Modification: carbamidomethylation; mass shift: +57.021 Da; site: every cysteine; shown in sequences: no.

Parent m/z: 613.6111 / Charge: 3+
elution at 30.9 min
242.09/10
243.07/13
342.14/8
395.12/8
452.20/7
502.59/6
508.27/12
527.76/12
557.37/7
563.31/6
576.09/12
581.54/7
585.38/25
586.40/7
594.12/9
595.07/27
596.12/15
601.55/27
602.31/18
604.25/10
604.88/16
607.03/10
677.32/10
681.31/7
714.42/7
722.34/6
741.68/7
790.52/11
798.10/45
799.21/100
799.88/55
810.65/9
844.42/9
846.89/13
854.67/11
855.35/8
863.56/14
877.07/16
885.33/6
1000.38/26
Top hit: LQDEMAFCYTQAPHK
Posterior probability: 99%
Mods: only the fixed ones | Precursor error: -0.7 ppm | Share of listed intensity explained: 34% | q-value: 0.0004 | Measured neutral mass: 1837.811 Da | Cleavage: one end was not made by the enzyme
Ions assigned: b2 (242.09), y4 (452.20), y8²⁺ (502.59), y5-NH3 (563.31), y14³⁺ or y9²⁺ (576.09), y11²⁺ (677.32), y6 (681.31), y12²⁺ (741.68), y13-H2O²⁺ (790.52), y13²⁺ (799.21), y7 (844.42), b14²⁺ (846.89), y14²⁺ (863.56)

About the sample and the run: The sample: run type: standard; material: synthetic tryptic peptide pool. Instrument and fragmentation method: Orbitrap Fusion ETD, CID. Fragment tolerance: 0.5 m/z. No biological sample was used; the peptides were synthesised.